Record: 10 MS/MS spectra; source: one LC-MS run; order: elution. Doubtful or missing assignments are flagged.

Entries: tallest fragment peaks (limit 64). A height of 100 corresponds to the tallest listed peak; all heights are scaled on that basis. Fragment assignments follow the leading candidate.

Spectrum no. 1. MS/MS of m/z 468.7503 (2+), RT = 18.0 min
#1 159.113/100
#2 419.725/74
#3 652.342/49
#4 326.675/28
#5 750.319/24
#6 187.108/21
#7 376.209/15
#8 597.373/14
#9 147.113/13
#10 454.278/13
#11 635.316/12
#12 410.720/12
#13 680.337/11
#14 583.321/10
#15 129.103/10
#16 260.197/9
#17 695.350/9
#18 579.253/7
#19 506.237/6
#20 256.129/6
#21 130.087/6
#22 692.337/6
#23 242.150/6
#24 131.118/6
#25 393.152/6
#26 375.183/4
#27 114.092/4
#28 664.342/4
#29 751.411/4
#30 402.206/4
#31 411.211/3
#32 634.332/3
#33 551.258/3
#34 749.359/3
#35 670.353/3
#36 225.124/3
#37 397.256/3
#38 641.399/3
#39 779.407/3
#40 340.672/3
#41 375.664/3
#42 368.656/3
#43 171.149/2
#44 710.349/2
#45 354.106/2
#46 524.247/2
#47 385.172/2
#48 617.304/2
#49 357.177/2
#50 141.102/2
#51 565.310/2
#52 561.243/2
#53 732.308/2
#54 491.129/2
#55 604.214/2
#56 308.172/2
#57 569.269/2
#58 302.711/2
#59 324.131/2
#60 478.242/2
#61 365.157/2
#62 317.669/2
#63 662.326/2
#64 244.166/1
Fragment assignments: nothing assigned
Match: not identified

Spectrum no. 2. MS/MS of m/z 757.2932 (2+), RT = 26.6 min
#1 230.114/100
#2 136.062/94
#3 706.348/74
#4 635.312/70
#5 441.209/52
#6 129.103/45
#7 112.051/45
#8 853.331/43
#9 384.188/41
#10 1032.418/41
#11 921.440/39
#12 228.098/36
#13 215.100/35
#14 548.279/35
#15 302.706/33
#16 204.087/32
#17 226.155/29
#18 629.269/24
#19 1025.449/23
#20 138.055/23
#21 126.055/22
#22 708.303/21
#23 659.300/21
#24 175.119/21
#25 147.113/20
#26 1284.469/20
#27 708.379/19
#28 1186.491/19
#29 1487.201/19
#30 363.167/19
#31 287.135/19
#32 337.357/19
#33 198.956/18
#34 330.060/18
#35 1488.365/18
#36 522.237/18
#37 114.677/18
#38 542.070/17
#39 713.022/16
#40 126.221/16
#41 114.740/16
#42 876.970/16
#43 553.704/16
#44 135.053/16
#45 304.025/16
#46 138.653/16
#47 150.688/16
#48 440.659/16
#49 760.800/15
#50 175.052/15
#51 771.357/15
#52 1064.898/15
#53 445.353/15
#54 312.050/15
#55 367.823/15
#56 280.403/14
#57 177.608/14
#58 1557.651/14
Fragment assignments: nothing assigned
Match: not identified

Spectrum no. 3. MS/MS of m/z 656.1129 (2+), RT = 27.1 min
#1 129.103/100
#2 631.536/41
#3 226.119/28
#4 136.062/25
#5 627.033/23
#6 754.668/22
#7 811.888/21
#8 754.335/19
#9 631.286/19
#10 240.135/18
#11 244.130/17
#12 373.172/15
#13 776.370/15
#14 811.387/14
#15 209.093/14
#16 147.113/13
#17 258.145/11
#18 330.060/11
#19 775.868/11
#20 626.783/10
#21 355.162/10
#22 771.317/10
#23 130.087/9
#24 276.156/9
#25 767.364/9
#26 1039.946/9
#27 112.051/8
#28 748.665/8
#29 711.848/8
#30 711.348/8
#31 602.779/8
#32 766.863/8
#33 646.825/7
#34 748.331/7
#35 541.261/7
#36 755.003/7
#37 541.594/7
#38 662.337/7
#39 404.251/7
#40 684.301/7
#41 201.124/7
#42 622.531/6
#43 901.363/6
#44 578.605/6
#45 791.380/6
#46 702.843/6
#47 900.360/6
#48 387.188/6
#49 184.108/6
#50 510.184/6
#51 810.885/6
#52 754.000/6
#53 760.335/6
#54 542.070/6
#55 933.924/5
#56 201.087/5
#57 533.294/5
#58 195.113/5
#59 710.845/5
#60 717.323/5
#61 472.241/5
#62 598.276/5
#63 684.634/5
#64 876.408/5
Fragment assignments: nothing assigned
Match: unknown

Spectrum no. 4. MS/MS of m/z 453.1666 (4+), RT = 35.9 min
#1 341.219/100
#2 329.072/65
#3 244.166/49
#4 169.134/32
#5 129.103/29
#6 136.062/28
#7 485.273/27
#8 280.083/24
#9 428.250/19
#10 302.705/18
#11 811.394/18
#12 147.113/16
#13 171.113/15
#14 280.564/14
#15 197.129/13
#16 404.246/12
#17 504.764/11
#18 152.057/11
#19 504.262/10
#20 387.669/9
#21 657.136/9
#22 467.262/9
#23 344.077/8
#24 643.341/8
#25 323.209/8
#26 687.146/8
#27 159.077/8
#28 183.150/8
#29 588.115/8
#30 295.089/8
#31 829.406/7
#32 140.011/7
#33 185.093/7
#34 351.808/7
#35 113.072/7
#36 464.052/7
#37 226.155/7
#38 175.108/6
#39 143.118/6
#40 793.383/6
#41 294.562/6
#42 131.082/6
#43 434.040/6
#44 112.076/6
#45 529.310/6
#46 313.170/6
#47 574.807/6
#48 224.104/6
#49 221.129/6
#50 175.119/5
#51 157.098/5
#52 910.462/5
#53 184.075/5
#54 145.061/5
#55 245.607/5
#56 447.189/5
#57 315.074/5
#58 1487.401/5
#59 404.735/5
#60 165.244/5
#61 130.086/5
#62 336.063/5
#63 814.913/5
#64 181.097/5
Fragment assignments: 147.113 = y1, 244.166 = y2, 341.219 = y3, 171.113 = y3 2+, 129.103 = y1-H2O, 130.086 = y1-NH3, 226.155 = y2-H2O, 323.209 = y3-H2O
Match: KDVC[Carbamidomethyl]IS[Phospho]T[Phospho]DDDC[Carbamidomethyl]PPK [50%]

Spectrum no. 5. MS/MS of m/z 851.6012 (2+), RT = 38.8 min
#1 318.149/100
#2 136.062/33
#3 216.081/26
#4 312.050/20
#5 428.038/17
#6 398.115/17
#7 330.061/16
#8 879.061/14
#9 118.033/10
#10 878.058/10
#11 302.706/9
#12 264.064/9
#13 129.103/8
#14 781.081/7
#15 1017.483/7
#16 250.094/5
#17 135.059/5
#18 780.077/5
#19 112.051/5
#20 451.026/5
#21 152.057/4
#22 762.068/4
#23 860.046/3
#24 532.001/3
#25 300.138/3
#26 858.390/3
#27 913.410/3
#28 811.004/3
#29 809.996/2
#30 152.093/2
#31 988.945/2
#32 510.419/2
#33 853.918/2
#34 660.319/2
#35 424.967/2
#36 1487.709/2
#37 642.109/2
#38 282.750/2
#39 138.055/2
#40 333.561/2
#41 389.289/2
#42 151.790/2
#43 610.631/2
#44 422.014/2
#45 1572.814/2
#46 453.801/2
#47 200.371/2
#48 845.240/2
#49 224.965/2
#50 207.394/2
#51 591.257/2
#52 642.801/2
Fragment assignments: nothing assigned
Match: not identified

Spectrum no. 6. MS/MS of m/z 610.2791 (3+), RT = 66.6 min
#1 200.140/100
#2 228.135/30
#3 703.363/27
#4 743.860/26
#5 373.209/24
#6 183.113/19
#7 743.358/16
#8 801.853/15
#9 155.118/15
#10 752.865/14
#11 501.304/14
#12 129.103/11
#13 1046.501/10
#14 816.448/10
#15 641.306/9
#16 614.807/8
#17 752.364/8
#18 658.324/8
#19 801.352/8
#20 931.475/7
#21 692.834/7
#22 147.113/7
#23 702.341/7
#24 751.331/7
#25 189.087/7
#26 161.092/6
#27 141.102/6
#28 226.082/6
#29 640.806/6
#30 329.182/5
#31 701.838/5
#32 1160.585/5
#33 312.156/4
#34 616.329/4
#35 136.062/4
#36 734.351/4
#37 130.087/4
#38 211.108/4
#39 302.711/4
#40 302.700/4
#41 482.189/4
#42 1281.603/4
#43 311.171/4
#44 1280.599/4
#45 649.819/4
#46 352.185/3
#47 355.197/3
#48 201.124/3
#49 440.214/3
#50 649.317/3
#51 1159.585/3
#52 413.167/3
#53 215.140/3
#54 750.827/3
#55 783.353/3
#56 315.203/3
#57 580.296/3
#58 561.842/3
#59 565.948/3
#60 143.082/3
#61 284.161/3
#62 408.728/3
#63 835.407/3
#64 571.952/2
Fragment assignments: nothing assigned
Match: unidentified

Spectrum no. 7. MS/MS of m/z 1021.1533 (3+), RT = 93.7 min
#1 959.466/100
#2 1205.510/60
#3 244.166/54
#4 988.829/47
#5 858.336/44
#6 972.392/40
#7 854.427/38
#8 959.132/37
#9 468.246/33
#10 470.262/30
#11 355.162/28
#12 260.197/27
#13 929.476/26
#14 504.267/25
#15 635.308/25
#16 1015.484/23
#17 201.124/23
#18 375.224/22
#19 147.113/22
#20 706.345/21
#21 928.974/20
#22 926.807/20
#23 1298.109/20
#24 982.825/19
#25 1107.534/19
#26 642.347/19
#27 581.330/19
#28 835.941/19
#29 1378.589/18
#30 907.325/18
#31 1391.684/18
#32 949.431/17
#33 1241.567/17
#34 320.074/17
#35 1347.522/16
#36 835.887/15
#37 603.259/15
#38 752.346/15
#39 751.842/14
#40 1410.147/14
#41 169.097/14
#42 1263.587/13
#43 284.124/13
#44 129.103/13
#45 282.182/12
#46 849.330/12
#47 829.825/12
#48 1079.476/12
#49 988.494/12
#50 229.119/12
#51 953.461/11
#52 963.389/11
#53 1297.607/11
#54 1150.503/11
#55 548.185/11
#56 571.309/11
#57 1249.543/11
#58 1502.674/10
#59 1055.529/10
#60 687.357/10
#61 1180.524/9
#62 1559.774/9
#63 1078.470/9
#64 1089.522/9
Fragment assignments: nothing assigned
Match: not identified

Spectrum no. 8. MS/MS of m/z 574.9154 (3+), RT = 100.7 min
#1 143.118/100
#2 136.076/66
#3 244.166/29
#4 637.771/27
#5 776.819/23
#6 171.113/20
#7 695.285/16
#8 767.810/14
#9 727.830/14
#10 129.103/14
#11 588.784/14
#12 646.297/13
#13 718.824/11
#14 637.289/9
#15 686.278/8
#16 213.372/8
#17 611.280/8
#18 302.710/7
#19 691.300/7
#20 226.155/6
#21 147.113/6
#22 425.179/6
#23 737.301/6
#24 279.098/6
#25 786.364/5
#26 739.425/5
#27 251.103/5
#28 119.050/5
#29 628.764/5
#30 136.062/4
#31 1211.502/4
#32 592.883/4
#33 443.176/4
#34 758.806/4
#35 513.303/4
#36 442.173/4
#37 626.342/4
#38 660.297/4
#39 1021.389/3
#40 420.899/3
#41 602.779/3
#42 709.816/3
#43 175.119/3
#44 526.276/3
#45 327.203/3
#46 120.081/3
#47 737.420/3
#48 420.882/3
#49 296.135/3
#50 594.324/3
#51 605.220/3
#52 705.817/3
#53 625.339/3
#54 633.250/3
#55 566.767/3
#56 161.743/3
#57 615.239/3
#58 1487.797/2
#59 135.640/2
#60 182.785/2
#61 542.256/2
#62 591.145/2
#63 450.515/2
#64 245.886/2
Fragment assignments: nothing assigned
Match: no confident match

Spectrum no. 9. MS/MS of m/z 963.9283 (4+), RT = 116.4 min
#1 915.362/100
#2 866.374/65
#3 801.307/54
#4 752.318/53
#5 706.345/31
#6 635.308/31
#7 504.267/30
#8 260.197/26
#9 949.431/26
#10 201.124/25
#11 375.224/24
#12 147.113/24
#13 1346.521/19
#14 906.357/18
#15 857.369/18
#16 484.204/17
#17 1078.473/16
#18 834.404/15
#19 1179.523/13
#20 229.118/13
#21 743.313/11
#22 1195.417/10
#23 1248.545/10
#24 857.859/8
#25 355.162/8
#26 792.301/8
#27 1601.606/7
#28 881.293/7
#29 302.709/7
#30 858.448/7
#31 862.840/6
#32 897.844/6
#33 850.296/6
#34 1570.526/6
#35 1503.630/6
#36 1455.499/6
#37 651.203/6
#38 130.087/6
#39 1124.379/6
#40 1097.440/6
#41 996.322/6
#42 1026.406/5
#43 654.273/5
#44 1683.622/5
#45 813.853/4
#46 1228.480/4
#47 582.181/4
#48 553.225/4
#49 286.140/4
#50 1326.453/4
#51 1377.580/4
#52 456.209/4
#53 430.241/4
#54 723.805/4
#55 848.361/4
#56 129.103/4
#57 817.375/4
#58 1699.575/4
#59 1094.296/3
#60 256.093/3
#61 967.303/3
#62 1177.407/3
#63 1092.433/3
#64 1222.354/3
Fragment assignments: nothing assigned
Match: none found

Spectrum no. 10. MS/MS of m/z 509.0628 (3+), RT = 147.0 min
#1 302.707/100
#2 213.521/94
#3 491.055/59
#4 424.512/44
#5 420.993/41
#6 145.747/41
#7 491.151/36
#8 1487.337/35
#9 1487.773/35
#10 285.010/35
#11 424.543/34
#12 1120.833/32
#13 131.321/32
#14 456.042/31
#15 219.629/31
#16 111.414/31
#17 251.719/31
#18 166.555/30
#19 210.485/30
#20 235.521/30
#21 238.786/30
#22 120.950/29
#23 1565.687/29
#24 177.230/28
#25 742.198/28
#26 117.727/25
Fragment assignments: nothing assigned
Match: not identified

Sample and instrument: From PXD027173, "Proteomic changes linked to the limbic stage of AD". In terms of species, the sample is from Homo sapiens. Conditions of this sample: material: brain tissue, hippocampal formation; clinical group: Alzheimer's disease (Braak stage III-IV); extract: Fe(III)-IMAC phosphopeptide enrichment. For digestion, trypsin was used. Peptides were fragmented with HCD and the spectra were recorded on Q Exactive HF.